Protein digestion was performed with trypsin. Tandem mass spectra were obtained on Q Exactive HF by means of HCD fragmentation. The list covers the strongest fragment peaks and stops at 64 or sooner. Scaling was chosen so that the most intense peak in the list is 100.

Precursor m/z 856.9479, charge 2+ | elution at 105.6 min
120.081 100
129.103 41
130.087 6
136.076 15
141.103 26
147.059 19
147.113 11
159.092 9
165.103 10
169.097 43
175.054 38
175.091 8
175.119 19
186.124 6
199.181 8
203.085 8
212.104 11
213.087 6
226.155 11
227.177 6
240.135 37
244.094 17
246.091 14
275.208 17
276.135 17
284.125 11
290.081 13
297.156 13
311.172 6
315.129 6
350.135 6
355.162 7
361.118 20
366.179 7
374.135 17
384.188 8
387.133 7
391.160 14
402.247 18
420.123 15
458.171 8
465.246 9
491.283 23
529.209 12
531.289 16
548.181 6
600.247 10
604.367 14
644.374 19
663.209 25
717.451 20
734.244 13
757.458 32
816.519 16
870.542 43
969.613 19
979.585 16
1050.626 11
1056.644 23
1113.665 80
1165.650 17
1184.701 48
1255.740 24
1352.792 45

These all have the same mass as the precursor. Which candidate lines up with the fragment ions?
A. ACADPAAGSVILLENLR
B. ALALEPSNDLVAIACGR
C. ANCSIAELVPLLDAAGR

A.

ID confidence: very strong, 99%
Peak labels: 175.119 = y1; 402.247 = y3; 531.289 = y4; 644.374 = y5; 757.458 = y6; 870.542 = y7; 969.613 = y8; 1056.644 = y9; 1113.665 = y10; 1184.701 = y11; 1255.740 = y12; 1352.792 = y13; 175.054 = b2; 246.091 = b3; 361.118 = b4; 458.171 = b5; 529.209 = b6; 600.247 = b7; 147.059 = a2; 141.103 = PA-CO internal; 169.097 = PA internal; 199.181 = IL-CO internal; 213.087 = DP internal; 227.177 = IL internal; 240.135 = PAA internal; 244.094 = EN internal; 284.125 = ADP internal; 290.081 = CAD internal; 297.156 = PAAG internal; 355.162 = ADPA internal; 384.188 = PAAGS internal; 387.133 = CADP internal